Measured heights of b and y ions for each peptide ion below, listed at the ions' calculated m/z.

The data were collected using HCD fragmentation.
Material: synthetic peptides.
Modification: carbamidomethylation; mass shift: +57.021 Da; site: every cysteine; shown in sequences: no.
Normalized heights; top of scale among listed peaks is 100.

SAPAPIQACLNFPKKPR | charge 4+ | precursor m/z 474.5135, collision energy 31
[615.842, 100] <y10++>
[580.324, 67] <y9++>
[625.414, 60] <y5>
[679.872, 44] <y11++>
[523.629, 38] <y13+++>
[500.309, 37] <y8++>
[159.076, 32] <b2>
[784.940, 28] <y13++>
[272.172, 23] <y2>
[424.219, 21] <b5>
[327.166, 19] <b4>
[886.526, 16] <y7>
[443.767, 14] <y7++>
[772.483, 13] <y6>
[736.414, 12] <y12++>
[313.211, 10] <y5++>
[400.267, 9] <y3>
[256.129, 8] <b3>
[999.610, 7] <y8>
[386.745, 6] <y6++>
[387.218, 6] <y9+++>
[175.119, 5] <y1>
[537.303, 5] <b6>
[547.308, 5] <y14+++>
[579.659, 5] <y15+++>
[528.362, 4] <y4>
[820.459, 3] <y14++>
[1159.641, 3] <y9>
[1230.678, 3] <y10>
[665.362, 2] <b7>
[410.897, 1] <y10+++>
[491.278, 1] <y12+++>
[541.961, 1] <b15+++>
[1358.736, 1] <y11>

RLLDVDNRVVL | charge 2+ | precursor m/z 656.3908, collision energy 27
[600.383, 100] <y5>
[712.399, 89] <b6>
[498.303, 47] <b4>
[814.478, 34] <y7>
[590.844, 27] <b10++>
[491.775, 14] <b8++>
[541.309, 8] <b9++>
[1155.673, 4] <y10>
[231.170, 3] <y2>
[383.277, 3] <b3>
[597.372, 3] <b5>
[715.410, 2] <y6>
[826.442, 1] <b7>

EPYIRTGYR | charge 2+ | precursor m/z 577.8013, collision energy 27
[513.280, 100] <y8++>
[175.119, 6] <y1>
[496.251, 4] <y4>
[980.484, 4] <b8>
[338.182, 2] <y2>
[464.754, 2] <y7++>

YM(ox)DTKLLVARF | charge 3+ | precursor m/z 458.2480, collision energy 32
[492.293, 100] <y4>
[605.377, 89] <y5>
[718.461, 56] <y6>
[393.224, 53] <y3>
[311.106, 14] <b2>
[426.133, 13] <b3>
[166.086, 12] <y1>
[531.819, 11] <y9++>
[527.181, 10] <b4>
[846.556, 9] <y7>
[423.782, 8] <y7++>
[768.360, 8] <b6>
[474.305, 7] <y8++>
[322.187, 4] <y2>
[655.276, 4] <b5>
[947.604, 4] <y8>
[384.683, 3] <b6++>
[246.650, 2] <y4++>
[303.192, 1] <y5++>

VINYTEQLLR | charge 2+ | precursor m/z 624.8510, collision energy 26
[1036.542, 100] <y8>
[759.436, 43] <y6>
[922.499, 32] <y7>
[213.160, 28] <b2>
[327.203, 18] <b3>
[658.388, 16] <y5>
[175.119, 8] <y1>
[529.346, 7] <y4>
[288.203, 6] <y2>
[518.775, 6] <y8++>
[1149.626, 5] <y9>
[490.266, 4] <b4>
[575.317, 4] <y9++>
[401.287, 3] <y3>
[591.314, 2] <b5>
[461.753, 1] <y7++>
[720.356, 1] <b6>

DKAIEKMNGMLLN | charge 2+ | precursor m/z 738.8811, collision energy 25
[672.854, 100] <b12++>
[616.312, 67] <b11++>
[133.061, 33] <y1>
[244.129, 33] <b2>
[557.293, 33] <b5>
[681.368, 33] <y12++>
[246.145, 17] <y2>
[315.166, 17] <b3>
[428.250, 17] <b4>
[1118.533, 17] <b10>
[1231.617, 17] <b11>
[1233.633, 17] <y11>

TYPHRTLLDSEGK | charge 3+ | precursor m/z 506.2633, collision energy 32
[626.836, 100] <y11++>
[204.134, 18] <y2>
[578.309, 17] <y10++>
[420.209, 12] <y4>
[265.118, 7] <b2>
[535.236, 5] <y5>
[147.113, 4] <y1>
[648.320, 4] <y6>
[509.780, 3] <y9++>
[333.177, 2] <y3>
[862.452, 2] <y8>
[708.367, 1] <y12++>
[1018.553, 1] <y9>